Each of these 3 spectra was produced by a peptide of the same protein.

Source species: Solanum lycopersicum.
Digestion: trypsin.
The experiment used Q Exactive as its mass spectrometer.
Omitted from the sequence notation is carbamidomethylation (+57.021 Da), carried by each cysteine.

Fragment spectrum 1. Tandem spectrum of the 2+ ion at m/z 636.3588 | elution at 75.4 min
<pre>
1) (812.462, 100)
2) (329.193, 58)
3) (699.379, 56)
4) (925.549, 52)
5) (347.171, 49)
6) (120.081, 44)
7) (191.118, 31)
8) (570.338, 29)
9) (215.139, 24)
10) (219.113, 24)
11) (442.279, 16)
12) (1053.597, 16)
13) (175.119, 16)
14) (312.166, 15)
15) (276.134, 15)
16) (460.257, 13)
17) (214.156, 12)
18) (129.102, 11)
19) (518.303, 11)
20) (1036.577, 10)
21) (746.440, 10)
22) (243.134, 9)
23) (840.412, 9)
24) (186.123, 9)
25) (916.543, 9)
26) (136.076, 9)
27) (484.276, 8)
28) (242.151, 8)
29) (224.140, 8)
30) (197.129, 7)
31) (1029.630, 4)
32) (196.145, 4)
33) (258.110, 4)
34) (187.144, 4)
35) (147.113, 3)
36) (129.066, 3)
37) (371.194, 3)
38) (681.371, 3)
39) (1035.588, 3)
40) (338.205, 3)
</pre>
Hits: {"AFQILEQIPGR": "near certain"}
Fragment ions:
y1	175.119
y3	329.193
y4	442.279
y5	570.338
y6	699.379
y7	812.462
y8	925.549
y9	1053.597
b2	219.113
b3	347.171
b4	460.257
y3-NH3	312.166
y6-H2O	681.371
y9-H2O	1035.588
y9-NH3	1036.577
y9-H2O^2	518.303
a2	191.118
int(QI-CO)	214.156
int(LE-CO)	215.139
int(QI)	242.151
int(LE)	243.134
int(EQ)	258.110
int(FQ)	276.134
int(LEQ)	371.194
int(QILE)	484.276
F immonium	120.081

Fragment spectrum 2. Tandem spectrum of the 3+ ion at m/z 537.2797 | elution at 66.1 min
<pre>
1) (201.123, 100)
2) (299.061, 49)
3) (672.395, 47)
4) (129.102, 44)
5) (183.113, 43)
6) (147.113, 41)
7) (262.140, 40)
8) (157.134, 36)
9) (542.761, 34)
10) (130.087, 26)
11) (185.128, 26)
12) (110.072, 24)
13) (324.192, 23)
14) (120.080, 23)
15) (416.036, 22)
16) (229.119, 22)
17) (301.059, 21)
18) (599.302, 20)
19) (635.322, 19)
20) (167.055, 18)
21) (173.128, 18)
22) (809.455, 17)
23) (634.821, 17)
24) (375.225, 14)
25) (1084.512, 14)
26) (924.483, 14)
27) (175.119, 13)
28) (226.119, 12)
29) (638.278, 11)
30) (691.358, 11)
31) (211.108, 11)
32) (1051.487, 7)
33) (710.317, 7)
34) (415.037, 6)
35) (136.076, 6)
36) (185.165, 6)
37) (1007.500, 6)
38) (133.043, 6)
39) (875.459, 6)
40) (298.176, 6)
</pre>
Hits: {"EVLALCDHPSILDK": "near certain"}
Fragment ions:
y1	147.113
y2	262.140
y3	375.225
y6	672.395
y7	809.455
y8	924.483
y9	1084.512
y9^2	542.761
y10^2	599.302
y11^2	634.821
y12^2	691.358
b2	229.119
y1-H2O	129.102
y1-NH3	130.087
b2-H2O	211.108
b3-H2O	324.192
a2	201.123
int(LA-CO)	157.134
int(LA)	185.128
int(PSI)	298.176
H immonium	110.072
C(cam) immonium	133.043
y11^2 M+1	635.322

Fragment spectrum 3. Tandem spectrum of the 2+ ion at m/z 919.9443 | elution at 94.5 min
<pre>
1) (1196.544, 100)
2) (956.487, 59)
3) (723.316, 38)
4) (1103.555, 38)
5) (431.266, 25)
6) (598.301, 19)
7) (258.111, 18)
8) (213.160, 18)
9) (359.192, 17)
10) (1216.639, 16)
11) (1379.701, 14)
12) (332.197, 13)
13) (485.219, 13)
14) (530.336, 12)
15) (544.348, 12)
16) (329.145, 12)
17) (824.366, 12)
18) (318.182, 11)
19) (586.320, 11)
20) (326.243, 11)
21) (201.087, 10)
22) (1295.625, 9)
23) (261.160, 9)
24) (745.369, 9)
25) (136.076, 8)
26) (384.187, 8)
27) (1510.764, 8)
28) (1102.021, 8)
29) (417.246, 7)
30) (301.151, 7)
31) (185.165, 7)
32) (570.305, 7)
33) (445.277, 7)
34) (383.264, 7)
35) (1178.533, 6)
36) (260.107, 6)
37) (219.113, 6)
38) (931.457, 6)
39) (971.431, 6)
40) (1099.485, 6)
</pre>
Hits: {"AEGAMYLFPCINLPDK": "near certain"}
Fragment ions:
y3	359.192
y5	586.320
y8	956.487
y9	1103.555
y10	1216.639
y11	1379.701
b2	201.087
b3	258.111
b4	329.145
a4	301.151
int(GAM)	260.107
int(PCIN)	485.219
int(PCINL)	598.301
Y immonium	136.076
Apparently also in the isolation window: VIIFAVPGAFTPTCSMK [z=2] - b2 213.160, b3 326.243, b5 544.348, y6 723.316, y7 824.366, y8 971.431, y10 1099.485, y11 1196.544

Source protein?
alanine transaminase (A0A3Q7GY85).

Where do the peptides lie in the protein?
EVLALCDHPSILDK (95-108), AFQILEQIPGR (123-133), AEGAMYLFPCINLPDK (419-434).

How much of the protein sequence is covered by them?
A total of 41 of 508 residues (8%).